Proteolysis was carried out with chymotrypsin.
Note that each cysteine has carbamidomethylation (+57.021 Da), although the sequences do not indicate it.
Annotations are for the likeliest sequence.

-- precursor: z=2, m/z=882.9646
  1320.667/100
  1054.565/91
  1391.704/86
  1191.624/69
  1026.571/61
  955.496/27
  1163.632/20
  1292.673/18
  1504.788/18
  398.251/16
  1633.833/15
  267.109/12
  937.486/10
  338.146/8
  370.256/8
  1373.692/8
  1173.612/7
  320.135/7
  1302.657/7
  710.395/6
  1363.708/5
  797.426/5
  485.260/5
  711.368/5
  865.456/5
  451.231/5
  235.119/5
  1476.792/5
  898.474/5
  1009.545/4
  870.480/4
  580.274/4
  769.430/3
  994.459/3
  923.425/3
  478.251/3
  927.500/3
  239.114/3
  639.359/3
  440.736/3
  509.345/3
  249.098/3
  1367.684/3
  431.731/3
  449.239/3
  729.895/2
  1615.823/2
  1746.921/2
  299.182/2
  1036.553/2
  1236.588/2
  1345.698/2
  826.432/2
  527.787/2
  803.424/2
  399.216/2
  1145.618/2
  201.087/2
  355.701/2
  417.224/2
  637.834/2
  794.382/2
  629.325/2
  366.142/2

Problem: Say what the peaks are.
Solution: 711.368 = y6, 1367.684 = y14, 299.182 = b3 +RAA, 398.251 = b4 +V, 639.359 = b7 +PSG, 710.395 = b8 +A, 797.426 = b9 +S, 399.216 = b9++, 898.474 = b10 +T, 955.496 = b11 +G, 478.251 = b11++, 1054.565 = b12 +V, 527.787 = b12++, 1191.624 = b13 +H, 1320.667 = b14 +E, 1391.704 = b15 +A, 1504.788 = b16 +L, 1633.833 = b17 +E, 440.736 = b10-H2O++, 937.486 = b11-H2O, 1036.553 = b12-H2O, 1173.612 = b13-H2O, 1302.657 = b14-H2O, 1373.692 = b15-H2O, 1615.823 = b17-H2O, 370.256 = a4, 769.430 = a9, 870.480 = a10, 927.500 = a11, 1026.571 = a12, 1163.632 = a13, 1292.673 = a14, 1363.708 = a15, 1476.792 = a16, 201.087 = int EA, 239.114 = int HE-CO, 249.098 = int HE-H2O, 267.109 = int HE, 320.135 = int HEA-H2O, 338.146 = int HEA, 451.231 = int HEAL

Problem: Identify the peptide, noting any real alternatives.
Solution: RAAVPSGASTGVHEALEL (confident, 99%)

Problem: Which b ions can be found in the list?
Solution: b3, b4, b7, b8, b9, b10, b11, b12, b13, b14, b15, b16 and b17.

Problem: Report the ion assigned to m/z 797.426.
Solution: m/z 797.426 is labelled b9, which refers to the first 9 residues (RAAVPSGAS), charge 1+.